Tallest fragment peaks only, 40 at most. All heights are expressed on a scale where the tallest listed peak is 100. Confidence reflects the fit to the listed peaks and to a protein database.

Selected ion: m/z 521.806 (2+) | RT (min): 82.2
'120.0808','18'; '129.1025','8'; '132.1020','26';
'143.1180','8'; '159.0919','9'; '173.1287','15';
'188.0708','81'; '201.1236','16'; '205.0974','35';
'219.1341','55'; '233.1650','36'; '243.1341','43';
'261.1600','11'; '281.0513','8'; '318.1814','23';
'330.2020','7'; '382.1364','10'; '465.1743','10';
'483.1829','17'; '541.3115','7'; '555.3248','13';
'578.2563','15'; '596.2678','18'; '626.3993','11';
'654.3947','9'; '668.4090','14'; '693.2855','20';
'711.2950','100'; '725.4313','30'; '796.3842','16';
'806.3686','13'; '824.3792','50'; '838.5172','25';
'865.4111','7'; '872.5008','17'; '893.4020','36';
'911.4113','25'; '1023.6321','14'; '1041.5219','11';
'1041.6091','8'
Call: AVKNQIALW (high, 99%)
Modifications: none
Chemical formula: C49H79N13O12
Theoretical neutral mass: 1041.5971 Da
Share of listed intensity explained: 20%
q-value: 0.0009
Organism: Homo sapiens
Identified fragments: y1+ 205.0974, y2+ 318.1814, y7+ 872.5008, b5+ 541.3115, b6+ 654.3947, b7+ 725.4313, b8+ 838.5172, a2+ 143.1180, a6+ 626.3993, imm. W 159.0919

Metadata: The sample originates from Homo sapiens. Experimental condition: material: primary tumor tissue (large intestine); clinical group: colorectal adenocarcinoma; extract: HLA class I peptides (W6/32 immunoprecipitation). Protease digestion: not performed. Analysis was carried out on Orbitrap Ascend.